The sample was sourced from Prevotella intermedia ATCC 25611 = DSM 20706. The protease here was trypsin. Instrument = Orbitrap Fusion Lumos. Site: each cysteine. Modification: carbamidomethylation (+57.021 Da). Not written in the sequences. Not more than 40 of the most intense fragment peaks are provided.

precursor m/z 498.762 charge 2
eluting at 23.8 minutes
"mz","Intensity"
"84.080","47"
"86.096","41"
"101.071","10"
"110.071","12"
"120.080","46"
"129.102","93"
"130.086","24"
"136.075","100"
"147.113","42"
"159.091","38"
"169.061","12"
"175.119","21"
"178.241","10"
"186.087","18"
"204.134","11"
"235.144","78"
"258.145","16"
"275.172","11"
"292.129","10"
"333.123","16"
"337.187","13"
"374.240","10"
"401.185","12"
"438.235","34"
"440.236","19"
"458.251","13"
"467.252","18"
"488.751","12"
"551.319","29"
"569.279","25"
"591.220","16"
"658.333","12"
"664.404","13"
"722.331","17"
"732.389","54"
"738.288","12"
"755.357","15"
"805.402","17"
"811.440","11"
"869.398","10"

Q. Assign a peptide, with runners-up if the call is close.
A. ANM[Oxidation]IIYQK, secure

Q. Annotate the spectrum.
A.
  136.075 Imm-Y
  129.102 y1-H2O
  84.080 Imm-K-NH3
  147.113 y1
  86.096 Imm-L/I
  438.235 y3
  551.319 y4
  130.086 y1-NH3
  186.087 b2
  333.123 b3
  258.145 y2-NH3
  664.404 y5
  169.061 b2-NH3
  275.172 y2
  811.440 y6
  101.071 Imm-Q

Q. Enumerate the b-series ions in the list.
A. b2 and b3.